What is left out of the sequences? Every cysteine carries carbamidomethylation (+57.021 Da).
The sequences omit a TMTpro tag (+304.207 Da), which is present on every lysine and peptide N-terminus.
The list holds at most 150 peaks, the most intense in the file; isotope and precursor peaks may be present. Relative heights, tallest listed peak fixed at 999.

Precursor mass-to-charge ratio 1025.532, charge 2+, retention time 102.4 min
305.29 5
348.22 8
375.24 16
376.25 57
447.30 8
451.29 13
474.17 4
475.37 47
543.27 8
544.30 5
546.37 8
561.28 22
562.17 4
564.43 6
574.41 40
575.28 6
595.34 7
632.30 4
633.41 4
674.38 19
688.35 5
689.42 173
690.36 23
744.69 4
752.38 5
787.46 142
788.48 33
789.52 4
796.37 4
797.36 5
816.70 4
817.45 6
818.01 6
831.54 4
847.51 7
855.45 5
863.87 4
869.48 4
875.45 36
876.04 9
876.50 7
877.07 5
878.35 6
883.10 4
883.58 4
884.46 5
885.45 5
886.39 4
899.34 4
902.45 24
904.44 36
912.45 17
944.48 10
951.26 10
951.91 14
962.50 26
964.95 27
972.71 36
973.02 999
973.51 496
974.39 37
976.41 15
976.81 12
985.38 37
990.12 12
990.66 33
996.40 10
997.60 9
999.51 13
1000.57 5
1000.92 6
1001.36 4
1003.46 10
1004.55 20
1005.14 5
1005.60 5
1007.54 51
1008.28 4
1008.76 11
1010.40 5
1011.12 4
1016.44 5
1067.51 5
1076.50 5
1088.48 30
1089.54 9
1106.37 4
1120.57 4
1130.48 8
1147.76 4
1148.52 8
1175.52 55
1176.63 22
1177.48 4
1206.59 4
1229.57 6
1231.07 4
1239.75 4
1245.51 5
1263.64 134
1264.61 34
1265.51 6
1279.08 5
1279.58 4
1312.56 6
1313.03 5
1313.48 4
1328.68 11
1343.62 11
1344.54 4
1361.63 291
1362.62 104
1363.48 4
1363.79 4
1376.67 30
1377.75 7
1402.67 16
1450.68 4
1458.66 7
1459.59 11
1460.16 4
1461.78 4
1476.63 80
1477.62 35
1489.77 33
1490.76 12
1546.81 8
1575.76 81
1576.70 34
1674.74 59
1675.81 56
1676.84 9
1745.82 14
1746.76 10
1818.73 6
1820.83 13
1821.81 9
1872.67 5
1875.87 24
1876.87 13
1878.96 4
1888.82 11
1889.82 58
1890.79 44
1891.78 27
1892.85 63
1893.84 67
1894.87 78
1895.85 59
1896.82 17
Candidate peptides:
1. AVVDWSWDLLGEAER, 0.99
Modifications: only the fixed ones | Share of listed intensity explained: 36%
Peak annotations: y5 = 561.28, y7 = 787.46, y8 = 902.45, y9 = 1088.48, y10 = 1175.52, y11 = 1361.63, y12 = 1476.63, y13 = 1575.76, y14 = 1674.74, b1 = 376.25, b2 = 475.37, b3 = 574.41, b4 = 689.42, b5 = 875.45, b6 = 962.50, b8 = 1263.64, b9 = 1376.67, b10 = 1489.77, b14 = 1875.87, y5 M+1 = 562.17, b3 M+1 = 575.28, b4 M+1 = 690.36, y9 M+1 = 1089.54, y10 M+1 = 1176.63, b8 M+1 = 1264.61, y11 M+1 = 1362.62, b9 M+1 = 1377.75, y12 M+1 = 1477.62, b10 M+1 = 1490.76, y13 M+1 = 1576.70, b14 M+1 = 1876.87

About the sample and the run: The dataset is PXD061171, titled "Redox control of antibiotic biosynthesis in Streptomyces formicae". Sample source (organism): Streptomyces formicae. Experimental condition: material: whole-cell biomass; medium: SFM agar; time: 5 days growth. Proteins were subjected to digestion with trypsin. Measured on Orbitrap Eclipse (CID). Low-resolution MS/MS; allow 0.5 m/z on fragment masses.